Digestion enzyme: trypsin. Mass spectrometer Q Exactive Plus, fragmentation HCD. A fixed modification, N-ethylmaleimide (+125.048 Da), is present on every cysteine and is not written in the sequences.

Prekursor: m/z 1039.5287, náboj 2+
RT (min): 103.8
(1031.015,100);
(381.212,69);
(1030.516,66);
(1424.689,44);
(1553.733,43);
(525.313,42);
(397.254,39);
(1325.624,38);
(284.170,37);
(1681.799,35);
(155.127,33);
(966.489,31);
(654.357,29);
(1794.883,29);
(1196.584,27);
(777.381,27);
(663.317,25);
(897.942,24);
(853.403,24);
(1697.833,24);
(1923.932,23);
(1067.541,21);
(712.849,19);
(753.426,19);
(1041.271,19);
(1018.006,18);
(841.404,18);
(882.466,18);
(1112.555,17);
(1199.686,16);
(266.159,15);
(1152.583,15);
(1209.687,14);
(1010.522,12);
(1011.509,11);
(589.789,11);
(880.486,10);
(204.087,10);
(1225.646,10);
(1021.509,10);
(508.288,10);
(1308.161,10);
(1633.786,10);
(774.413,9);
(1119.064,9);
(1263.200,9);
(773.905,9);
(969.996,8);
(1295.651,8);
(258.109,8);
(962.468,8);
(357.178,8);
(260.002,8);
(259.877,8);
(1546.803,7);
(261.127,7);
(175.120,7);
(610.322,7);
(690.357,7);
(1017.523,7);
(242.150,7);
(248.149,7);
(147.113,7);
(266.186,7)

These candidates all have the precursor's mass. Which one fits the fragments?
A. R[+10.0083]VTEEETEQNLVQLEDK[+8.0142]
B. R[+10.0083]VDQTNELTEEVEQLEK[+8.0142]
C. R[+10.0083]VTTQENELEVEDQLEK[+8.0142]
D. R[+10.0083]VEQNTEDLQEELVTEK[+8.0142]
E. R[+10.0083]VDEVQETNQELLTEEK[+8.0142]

Candidate B. Matched ions (b and y): 4 for A, 30 for B, 13 for C, 7 for D and 9 for E.

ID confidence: very strong
Peak labels: 1031.015 (p-NH3 2+), 381.212 (b3), 1030.516 (p-H2O 2+), 1424.689 (b12), 1553.733 (b13), 525.313 (y4), 397.254 (y3), 1325.624 (b11), 284.170 (y2), 1681.799 (b14), 155.127 (y1), 966.489 (b8), 654.357 (y5), 1794.883 (b15), 1196.584 (b10), 777.381 (b13 2+), 663.317 (b11 2+), 897.942 (b15 2+), 853.403 (b7), 1697.833 (y14), 1923.932 (b16), 1067.541 (b9), 712.849 (b12 2+), 753.426 (y6), 841.404 (b14 2+), 882.466 (y7), 1112.555 (y9), 266.159 (y2-H2O), 1011.509 (y8), 589.789 (b10-H2O 2+), 1225.646 (y10), 508.288 (y4-NH3), 258.109 (int EQ), 962.468 (b16 2+), 357.178 (int NEL), 610.322 (b5), 242.150 (int QL), 266.186 (b2)